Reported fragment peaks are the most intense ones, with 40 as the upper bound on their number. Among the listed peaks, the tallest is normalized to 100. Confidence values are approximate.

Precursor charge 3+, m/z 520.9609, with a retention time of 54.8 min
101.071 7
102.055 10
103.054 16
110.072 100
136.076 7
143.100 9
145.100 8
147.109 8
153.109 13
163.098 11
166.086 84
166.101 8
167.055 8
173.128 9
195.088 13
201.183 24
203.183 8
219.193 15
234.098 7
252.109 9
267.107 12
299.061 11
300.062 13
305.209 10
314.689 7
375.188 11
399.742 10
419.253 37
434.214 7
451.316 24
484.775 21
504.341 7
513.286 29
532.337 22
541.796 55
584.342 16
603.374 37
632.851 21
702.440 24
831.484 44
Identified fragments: 102.06 is immonium E, 110.07 is immonium H, 166.09 is y1+, 195.09 is internal HG, 252.11 is internal HGG, 267.11 is internal EH, 305.21 is intact tag, 419.25 is b1+, 484.78 is b6++, 504.34 is a2+, 513.29 is b7++, 532.34 is b2+, 541.80 is b8++, 603.37 is b3+, 632.85 is b10-H2O++, 702.44 is b4+, 831.48 is b5+
Likeliest peptide: [iTRAQ8plex]-NLAVEHGGLSLF (confidence 99%)
Calculated mass: 1559.8614 Da
Precursor error: -0.4 ppm
Share of listed intensity explained: 68%
Bond coverage: 9 of 11
Protein: H(+)-transporting two-sector ATPase (atpB, A8CCZ5)
Neutral mass: 1559.861 Da
Cleavage: one end was not made by the enzyme

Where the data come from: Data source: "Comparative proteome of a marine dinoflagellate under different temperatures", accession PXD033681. Sample: Prorocentrum donghaiense. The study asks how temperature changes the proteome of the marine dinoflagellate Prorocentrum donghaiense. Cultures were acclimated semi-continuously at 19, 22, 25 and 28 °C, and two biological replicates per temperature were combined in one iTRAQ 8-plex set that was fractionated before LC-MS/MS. Recorded for this sample: material: cells; medium: K medium in filtered seawater (30 psu); itraq mix: 19, 22, 25 and 28 °C, two biological replicates each. The peptides result from digestion with trypsin. The mass spectrometer used was Q Exactive, with HCD as the fragmentation method.